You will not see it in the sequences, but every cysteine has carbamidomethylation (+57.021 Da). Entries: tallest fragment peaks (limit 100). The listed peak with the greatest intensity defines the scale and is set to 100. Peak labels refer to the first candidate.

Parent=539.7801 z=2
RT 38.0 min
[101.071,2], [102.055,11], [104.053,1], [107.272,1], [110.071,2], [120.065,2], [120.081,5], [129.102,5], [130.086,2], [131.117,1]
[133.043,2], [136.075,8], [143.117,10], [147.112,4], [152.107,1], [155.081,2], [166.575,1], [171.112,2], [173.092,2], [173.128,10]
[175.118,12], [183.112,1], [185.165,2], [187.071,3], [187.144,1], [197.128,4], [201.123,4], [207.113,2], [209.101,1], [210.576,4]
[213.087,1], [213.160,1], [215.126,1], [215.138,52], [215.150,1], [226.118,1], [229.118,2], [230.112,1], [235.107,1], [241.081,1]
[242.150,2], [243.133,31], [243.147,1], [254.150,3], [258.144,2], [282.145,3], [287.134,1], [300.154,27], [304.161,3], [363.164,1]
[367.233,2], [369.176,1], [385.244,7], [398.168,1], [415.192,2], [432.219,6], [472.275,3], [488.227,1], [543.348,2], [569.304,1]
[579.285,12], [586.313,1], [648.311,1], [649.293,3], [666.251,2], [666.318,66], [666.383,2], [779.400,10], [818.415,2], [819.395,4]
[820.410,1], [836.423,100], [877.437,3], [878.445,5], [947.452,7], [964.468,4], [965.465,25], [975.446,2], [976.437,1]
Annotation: y1+ +R = 175.118 | y2+ +E = 304.161 | y3+ +Q = 432.219 | y4+ +F = 579.285 | y5+ +S = 666.318 | y6+ +I = 779.400 | y7+ +G = 836.423 | y8+ +E = 965.465 | b2+ +LE = 243.133 | b3+ +G = 300.154 | y2-NH3+ = 287.134 | y3-NH3+ = 415.192 | y5-H2O+ = 648.311 | y5-NH3+ = 649.293 | y7-H2O+ = 818.415 | y7-NH3+ = 819.395 | y8-H2O+ = 947.452 | b3-H2O+ = 282.145 | a2+ = 215.138 | int(GI-CO) = 143.117 | int(GI) = 171.112 | int(IS-CO) = 173.128 | int(IS-H2O) = 183.112 | int(EG) = 187.071 | int(IS) = 201.123 | int(SF-CO) = 207.113 | int(SF) = 235.107 | int(GIS) = 258.144 | int(SFQ) = 363.164 | immonium Q = 101.071 | immonium E = 102.055 | immonium F = 120.081
Match: LEGISFQER (almost certain, 99%)
Molecular formula: C47H75N13O16
Error: +0.2 ppm
Explained intensity: 80%
Bonds covered: 8 of 8
Protein: Protein D2-like (LOC116291164, A0A6P8HEJ6)
Location: 154-162
Stretches of unproven order: none

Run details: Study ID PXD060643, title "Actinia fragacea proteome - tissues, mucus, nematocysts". Sample species: Actinia fragacea. SDT lysis with sonication (tissues homogenised), FASP with trypsin digestion, C18 desalting; nano-LC-MS/MS on PepMap C18 column, Q Exactive HF, positive mode, data-dependent top-15 acquisition. The sample: extract: SDT buffer protein extract, trypsin digest. Digestion protease: trypsin. Mass spectrometer Q Exactive HF, fragmentation HCD.